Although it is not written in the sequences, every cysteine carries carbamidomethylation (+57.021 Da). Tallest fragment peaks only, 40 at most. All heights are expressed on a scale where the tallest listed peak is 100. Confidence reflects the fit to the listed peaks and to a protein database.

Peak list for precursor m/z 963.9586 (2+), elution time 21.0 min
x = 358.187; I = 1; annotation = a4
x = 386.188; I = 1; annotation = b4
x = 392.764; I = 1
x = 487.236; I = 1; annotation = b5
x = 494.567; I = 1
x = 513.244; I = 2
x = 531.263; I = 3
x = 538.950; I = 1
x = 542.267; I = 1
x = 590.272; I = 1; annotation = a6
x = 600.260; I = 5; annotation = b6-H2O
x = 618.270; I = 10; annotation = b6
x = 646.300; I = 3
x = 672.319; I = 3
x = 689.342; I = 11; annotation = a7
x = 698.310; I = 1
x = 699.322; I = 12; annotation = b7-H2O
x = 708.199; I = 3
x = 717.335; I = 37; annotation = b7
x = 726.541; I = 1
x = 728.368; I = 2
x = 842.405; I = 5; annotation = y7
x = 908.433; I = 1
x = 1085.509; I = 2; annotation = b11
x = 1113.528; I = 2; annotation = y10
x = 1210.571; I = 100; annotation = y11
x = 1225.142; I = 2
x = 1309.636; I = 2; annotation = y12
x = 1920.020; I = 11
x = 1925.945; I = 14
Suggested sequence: AAGWTMVPPSSPPTDEQR
Estimated confidence: fairly confident, 90%
Alternative assignments: none
Mods: none
Intensity explained: 79%
Protein: Elicitin (P43SY_003512, A0AAD5L9D0)
Protein positions: 46-63
Residues the ladder does not order: A1-W4, P9-S11, P12-R18

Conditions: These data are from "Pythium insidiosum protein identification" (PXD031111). The analysed material came from Pythium sp. PV So7. Recorded for this sample: strain: Pi-S; material: cell-free culture filtrate; medium: Sabouraud dextrose broth; time: 7 days; treatment: 37 °C (body temperature). Peptides were produced with trypsin as the protease. Instrument for these spectra: Bruker Daltonics micrOTOF series.